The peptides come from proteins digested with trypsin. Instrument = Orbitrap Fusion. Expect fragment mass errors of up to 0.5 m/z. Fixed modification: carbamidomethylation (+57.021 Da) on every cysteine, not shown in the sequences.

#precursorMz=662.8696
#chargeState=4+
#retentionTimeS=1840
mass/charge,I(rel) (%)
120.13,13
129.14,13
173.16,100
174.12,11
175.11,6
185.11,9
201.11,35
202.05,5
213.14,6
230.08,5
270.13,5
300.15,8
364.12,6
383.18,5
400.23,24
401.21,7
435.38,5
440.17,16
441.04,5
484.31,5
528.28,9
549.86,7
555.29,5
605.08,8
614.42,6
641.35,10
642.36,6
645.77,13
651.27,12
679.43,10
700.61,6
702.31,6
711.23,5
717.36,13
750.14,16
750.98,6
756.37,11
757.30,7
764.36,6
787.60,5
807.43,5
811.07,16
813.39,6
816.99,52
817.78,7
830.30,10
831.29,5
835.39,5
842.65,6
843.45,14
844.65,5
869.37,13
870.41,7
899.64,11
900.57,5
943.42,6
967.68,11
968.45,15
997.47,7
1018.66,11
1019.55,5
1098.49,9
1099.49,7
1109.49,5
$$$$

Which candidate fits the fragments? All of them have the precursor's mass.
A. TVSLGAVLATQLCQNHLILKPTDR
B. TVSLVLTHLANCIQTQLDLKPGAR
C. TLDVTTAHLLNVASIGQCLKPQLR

B
Matching b and y ions: 7 for A, 22 for B and 7 for C.

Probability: 0.99
Interpreted peaks: 173.16 -> a2; 201.11 -> b2; 270.13 -> b3-H2O; 400.23 -> y4; 435.38 -> y8++; 528.28 -> y5; 549.86 -> y10++; 641.35 -> y6; 645.77 -> y17+++; 679.43 -> y18+++; 717.36 -> y19+++; 750.14 -> y20+++ or y13++; 756.37 -> y7; 807.43 -> y14++; 816.99 -> y22+++; 869.37 -> y8; 870.41 -> y8 13C; 899.64 -> y16++; 968.45 -> y17++; 997.47 -> y9; 1018.66 -> y18++; 1098.49 -> y10; 1099.49 -> y10 13C